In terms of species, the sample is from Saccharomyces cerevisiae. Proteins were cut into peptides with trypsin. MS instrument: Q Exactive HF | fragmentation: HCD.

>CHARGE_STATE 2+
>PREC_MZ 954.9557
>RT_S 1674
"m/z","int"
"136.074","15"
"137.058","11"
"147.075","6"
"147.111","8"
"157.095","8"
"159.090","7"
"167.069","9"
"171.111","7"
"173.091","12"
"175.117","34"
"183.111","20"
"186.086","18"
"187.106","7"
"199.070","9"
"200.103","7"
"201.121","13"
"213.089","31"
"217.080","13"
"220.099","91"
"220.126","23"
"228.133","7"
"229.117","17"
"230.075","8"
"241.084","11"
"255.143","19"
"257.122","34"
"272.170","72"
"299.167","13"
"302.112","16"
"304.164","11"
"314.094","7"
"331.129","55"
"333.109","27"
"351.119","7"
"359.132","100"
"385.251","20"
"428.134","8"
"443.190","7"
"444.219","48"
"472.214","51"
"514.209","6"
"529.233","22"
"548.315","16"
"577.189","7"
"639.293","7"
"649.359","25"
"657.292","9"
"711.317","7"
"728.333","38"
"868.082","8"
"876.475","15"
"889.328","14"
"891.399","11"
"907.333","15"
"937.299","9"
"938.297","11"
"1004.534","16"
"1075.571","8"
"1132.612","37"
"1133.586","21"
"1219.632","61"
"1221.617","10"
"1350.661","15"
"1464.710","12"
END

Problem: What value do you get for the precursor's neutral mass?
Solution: Mass (neutral) 1907.897 Da, computed as (m/z − 1.00728) × 2.

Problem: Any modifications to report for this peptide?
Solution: No modifications to list.

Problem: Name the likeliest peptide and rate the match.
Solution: IDTDNMSGAQNLTYIPR (very strong, 99%)

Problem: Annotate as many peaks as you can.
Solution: 136.074: immonium Y, 175.117: y1, 201.121: a2, 229.117: b2, 255.143: y2-NH3, 257.122: internal GAQ, 272.170: y2, 385.251: y3, 548.315: y4, 649.359: y5, 876.475: y7, 1004.534: y8, 1075.571: y9, 1132.612: y10, 1219.632: y11, 1350.661: y12, 1464.710: y13